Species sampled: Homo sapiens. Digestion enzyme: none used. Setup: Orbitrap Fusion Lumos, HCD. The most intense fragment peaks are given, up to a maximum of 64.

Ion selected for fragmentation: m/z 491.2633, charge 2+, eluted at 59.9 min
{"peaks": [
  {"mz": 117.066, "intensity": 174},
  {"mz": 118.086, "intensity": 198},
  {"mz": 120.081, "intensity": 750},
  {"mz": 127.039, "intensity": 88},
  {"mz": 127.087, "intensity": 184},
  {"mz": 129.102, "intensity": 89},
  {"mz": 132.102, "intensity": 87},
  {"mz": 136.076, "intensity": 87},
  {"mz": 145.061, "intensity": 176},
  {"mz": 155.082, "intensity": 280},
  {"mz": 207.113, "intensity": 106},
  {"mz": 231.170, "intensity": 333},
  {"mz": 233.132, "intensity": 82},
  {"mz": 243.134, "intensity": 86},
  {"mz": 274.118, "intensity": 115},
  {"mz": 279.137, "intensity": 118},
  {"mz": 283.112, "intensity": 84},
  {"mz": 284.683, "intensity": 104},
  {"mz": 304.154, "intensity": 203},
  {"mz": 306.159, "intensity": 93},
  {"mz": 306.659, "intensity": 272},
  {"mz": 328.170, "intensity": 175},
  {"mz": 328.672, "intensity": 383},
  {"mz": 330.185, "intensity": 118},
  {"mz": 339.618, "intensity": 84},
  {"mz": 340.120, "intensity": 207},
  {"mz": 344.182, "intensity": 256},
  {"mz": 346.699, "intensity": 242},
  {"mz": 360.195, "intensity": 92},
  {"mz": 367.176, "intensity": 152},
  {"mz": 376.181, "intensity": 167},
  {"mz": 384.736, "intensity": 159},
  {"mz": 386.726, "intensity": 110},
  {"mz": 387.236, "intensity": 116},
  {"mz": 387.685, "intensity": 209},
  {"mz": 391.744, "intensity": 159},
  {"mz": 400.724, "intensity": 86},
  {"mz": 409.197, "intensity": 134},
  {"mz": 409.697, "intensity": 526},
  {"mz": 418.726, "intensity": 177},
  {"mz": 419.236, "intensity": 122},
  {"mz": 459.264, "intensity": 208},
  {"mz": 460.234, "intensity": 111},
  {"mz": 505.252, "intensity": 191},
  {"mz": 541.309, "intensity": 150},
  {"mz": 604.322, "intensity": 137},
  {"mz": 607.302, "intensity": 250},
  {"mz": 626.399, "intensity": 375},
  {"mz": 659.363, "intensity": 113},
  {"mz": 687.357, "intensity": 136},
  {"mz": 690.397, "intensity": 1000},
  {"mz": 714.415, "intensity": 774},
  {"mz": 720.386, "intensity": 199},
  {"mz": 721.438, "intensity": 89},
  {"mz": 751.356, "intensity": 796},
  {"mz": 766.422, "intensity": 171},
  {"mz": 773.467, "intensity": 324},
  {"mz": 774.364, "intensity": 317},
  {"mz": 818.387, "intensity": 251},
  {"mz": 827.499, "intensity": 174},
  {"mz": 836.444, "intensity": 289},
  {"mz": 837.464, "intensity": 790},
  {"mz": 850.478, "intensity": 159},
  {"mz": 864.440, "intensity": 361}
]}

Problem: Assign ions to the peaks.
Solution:
118.086	y1
231.170	y2
690.397	y6
837.464	y7
419.236	y7(2+)
145.061	b2
505.252	b5
604.322	b6
751.356	b7
376.181	b7(2+)
864.440	b8
360.195	y3-H2O
459.264	y4-H2O
626.399	y6-CH4SO
773.467	y7-CH4SO
387.236	y7-CH4SO(2+)
274.118	b3-H2O
687.357	b7-CH4SO
367.176	b7-H2O(2+)
117.066	a2
836.444	a8
460.234	internal-GRVM[+15.9949]
120.081	immonium F

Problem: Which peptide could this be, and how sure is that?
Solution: GSFGRVM[+15.9949]LV (99%)

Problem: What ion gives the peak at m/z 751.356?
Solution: Ion b7 is the peak at m/z 751.356: the first 7 residues (GSFGRVM), charge 1+.

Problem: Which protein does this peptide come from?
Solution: cAMP-dependent protein kinase catalytic subunit alpha (PRKACA, P17612), residues 53 to 61 (shared; other genes: 2).